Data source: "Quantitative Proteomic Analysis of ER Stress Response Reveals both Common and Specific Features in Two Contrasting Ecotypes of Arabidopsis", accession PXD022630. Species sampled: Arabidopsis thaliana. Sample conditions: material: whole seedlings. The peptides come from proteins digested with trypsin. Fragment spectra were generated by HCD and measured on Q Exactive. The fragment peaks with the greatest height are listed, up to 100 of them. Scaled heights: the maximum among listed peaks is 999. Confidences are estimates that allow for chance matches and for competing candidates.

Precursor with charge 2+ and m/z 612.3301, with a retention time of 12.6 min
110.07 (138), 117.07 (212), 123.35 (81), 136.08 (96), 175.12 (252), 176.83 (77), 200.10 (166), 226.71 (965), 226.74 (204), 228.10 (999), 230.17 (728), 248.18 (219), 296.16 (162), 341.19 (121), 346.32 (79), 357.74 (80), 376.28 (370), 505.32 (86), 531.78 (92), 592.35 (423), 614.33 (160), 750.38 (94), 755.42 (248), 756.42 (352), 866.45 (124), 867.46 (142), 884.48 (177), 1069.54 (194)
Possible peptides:
1. [+42.0106]-GQIQYSEK[+229.1629]	0.99
Modifications: acetylation on the N-terminus and a TMT 6/10/11-plex tag on K8 | Formula: C51[13C]4H87N12[15N]O18 | Calculated mass: 1222.6397 Da | Precursor mass error: +4.9 ppm | Source protein: Cyclin-dependent kinases regulatory subunit 1 (CKS1, O23249) | Location: 2-9 | Measured neutral mass: 1222.646 Da | Order not shown by the fragments: G1-Q2
Annotation:
| m/z | ion |
|---|---|
| 136.08 | Y immonium |
| 200.10 | a2+ |
| 228.10 | b2+ |
| 230.17 | whole tag |
| 341.19 | b3+ |
| 376.28 | y1+ |
| 505.32 | y2+ |
| 592.35 | y3+ |
| 755.42 | y4+ |
| 866.45 | y5-NH3+ |